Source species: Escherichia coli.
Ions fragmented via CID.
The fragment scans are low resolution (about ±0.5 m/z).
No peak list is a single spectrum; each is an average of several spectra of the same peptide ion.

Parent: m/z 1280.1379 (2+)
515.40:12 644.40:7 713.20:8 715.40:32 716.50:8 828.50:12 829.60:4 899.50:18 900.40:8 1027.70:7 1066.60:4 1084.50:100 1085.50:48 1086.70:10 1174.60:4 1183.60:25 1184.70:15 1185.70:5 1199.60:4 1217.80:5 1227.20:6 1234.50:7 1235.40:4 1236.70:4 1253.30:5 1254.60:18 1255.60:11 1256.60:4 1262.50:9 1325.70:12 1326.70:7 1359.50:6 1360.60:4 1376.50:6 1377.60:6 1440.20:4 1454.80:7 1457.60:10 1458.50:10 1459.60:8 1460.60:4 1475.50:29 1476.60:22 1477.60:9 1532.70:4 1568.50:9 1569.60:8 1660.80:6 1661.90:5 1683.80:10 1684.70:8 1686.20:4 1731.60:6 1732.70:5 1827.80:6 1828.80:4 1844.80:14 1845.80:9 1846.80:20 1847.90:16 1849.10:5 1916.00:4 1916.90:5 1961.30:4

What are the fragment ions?
m/z 515.40: y5
m/z 644.40: y6 +E
m/z 715.40: y7 +A
m/z 828.50: y8 +I
m/z 899.50: y9 +A
m/z 1027.70: y10 +Q
m/z 1084.50: y11 +G
m/z 1183.60: y12 +V
m/z 1254.60: y13 +A
m/z 1325.70: y14 +A
m/z 1454.80: y15 +E
m/z 1568.50: y16 +N
m/z 1683.80: y17 +D
m/z 1846.80: y18 +Y
m/z 713.20: b7
m/z 1234.50: b11
m/z 1376.50: b13 +AA
m/z 1475.50: b14 +V
m/z 1532.70: b15 +G
m/z 1660.80: b16 +Q
m/z 1731.60: b17 +A
m/z 1844.80: b18 +I
m/z 1916.00: b19 +A
m/z 1066.60: y11-H2O
m/z 1236.70: y13-H2O
m/z 1359.50: b13-NH3
m/z 1457.60: b14-H2O
m/z 1458.50: b14-NH3
m/z 1827.80: b18-NH3
m/z 716.50: y7 M+1
m/z 829.60: y8 M+1
m/z 900.40: y9 M+1
m/z 1085.50: y11 M+1
m/z 1184.70: y12 M+1
m/z 1235.40: b11 M+1
m/z 1255.60: y13 M+1
m/z 1326.70: y14 M+1
m/z 1360.60: b13-NH3 M+1
m/z 1377.60: b13 M+1
m/z 1459.60: b14-NH3 M+1
m/z 1476.60: b14 M+1
m/z 1569.60: y16 M+1
m/z 1661.90: b16 M+1
m/z 1684.70: y17 M+1
m/z 1732.70: b17 M+1
m/z 1845.80: b18 M+1
m/z 1847.90: y18 M+1
m/z 1916.90: b19 M+1

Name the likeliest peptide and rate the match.
AIDTAQIYDNEAAVGQAIAESGVPR
Chance of being right: 99%

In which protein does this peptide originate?
Methylglyoxal reductase DkgB (dkgB, P30863), residues 32 to 56.

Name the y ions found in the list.
y5, y6, y7, y8, y9, y10, y11, y12, y13, y14, y15, y16, y17 and y18.

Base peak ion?
m/z: 1084.50 | Ion: y11 | Description: the last 11 residues (GQAIAESGVPR), charge 1+

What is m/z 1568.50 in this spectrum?
At m/z 1568.50: y16, corresponding to the last 16 residues (NEAAVGQAIAESGVPR), charge 1+.